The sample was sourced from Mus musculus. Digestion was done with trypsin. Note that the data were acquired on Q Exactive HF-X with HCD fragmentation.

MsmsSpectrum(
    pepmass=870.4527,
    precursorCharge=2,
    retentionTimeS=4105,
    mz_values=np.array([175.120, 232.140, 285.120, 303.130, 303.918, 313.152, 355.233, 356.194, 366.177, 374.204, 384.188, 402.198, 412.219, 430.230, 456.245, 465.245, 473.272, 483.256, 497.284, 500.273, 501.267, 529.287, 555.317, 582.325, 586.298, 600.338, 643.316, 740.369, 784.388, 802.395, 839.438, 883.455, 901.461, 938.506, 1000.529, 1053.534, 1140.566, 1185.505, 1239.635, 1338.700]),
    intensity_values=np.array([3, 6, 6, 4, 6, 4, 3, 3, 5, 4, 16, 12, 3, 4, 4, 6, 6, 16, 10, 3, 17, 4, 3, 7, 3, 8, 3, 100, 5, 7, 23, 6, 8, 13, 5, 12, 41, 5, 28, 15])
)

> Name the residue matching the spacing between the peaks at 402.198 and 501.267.
Observed 99.069, residue mass 99.068, matched to valine (V).

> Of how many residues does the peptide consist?
Length: 19 residues.

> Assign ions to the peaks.
- y1, 175.12
- y2, 232.14
- b4-H2O, 285.12
- b4, 303.13
- a5, 374.20
- b5-H2O, 384.19
- b5, 402.20
- a6, 473.27
- b6-H2O, 483.26
- b6, 501.27
- b7-H2O, 582.33
- y6, 586.30
- b7, 600.34
- y7, 643.32
- y8, 740.37
- b9-H2O, 784.39
- b9, 802.40
- y9, 839.44
- b10-H2O, 883.46
- b10, 901.46
- y10, 938.51
- b11, 1000.53
- y11, 1053.53
- y12, 1140.57
- y13, 1239.64
- y14, 1338.70

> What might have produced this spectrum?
{"ASGSVVVSDVVPGGPAEGR": "near certain, 99%"}

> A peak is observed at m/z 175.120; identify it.
The m/z 175.120 peak is y1, meaning the last residue (R), charge 1+.